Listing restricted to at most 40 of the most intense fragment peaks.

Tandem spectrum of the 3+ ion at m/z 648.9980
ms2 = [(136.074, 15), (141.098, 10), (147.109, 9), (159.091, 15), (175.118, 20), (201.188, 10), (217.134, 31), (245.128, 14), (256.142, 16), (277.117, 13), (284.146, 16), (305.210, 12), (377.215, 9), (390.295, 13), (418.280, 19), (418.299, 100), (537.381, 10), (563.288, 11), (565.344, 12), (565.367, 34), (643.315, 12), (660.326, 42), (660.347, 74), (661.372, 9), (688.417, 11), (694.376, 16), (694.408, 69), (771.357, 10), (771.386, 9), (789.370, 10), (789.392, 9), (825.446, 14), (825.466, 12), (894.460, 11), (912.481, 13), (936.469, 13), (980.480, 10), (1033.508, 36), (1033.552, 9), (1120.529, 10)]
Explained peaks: 159.091 imm(W) | 175.118 y1 | 217.134 internal PF-CO | 245.128 internal PF | 277.117 internal FE | 377.215 y3 | 390.295 a1 | 418.299 b1 | 537.381 a2 | 563.288 y4 | 565.367 b2 | 643.315 precursor-NH3 3+ | 660.347 y5 | 694.408 b3 | 771.386 y6-H2O | 789.392 y6 | 825.446 b4 | 894.460 b5-H2O | 912.481 b5 | 936.469 y7 | 1033.508 y8 | 1120.529 y9
Best candidate: (+304.21)-LFEMSPFEPWTTR
Confidence in the match: 99%
Mods: an iTRAQ 8-plex tag on the N-terminus; Error: -1.9 ppm; Bonds covered: 11 of 12; Source protein: NADH dehydrogenase [ubiquinone] 1 alpha subcomplex subunit 9, mitochondrial (NDUFA9, A0ABI7ZGA4); Position in protein: 310-322; Organism: Felis catus; Stretches of unproven order: none

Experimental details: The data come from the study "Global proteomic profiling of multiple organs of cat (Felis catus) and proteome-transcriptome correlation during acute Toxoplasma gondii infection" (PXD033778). The sample material stems from Felis catus. Recorded for this sample: time: 7 days post-infection. The protease here was trypsin. Tandem mass spectra were obtained on TripleTOF 5600.